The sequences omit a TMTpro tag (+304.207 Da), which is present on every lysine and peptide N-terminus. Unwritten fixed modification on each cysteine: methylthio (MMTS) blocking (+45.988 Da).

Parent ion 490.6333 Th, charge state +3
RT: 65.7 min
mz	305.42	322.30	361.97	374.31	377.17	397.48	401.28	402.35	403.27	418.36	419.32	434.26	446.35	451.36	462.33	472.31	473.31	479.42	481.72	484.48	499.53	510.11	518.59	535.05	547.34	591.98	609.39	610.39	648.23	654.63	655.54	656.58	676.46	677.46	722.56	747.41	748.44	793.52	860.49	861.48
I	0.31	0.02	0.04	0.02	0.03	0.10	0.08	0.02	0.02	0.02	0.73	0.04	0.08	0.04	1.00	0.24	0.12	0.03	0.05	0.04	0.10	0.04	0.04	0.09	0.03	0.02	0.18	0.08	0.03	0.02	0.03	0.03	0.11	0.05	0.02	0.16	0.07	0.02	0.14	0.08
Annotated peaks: 401.28 = y3 +ILR, 472.31 = y4 +A, 609.39 = y5 +H, 305.42 = y5 2+, 722.56 = y6 +I, 361.97 = y6 2+, 793.52 = y7 +A, 397.48 = y7 2+, 434.26 = b1 +E, 547.34 = b2 +I, 676.46 = b3 +E, 747.41 = b4 +A, 860.49 = b5 +I, 499.53 = b6 2+ +H, 535.05 = b7 2+ +A, 402.35 = y3 isotope, 610.39 = y5 isotope, 677.46 = b3 isotope, 748.44 = b4 isotope, 861.48 = b5 isotope
ID: EIEAIHAILR picked at isotope +1
Estimated probability: 0.90
Next best: GSIDAITGK - 0.05
The evidence is split between these peptides.
Modifications: only the fixed ones
Molecular formula: C60[13C]7H114N16[15N]2O18
Monoisotopic mass: 1467.8734 Da
Intensity explained: 45%
Bond coverage: 7 of 9
Order taken from the database: I8-R10

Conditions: Sample: Homo sapiens. Conditions of this sample: strain: neuroblastoma cell line expressing inducible ALK-BirA*; material: cells; extract: streptavidin pull-down of biotinylated proteins. The digest was prepared with trypsin. MS/MS on Orbitrap Fusion Lumos, fragmentation by CID. Fragment masses are of low resolution, good to about 0.5 m/z.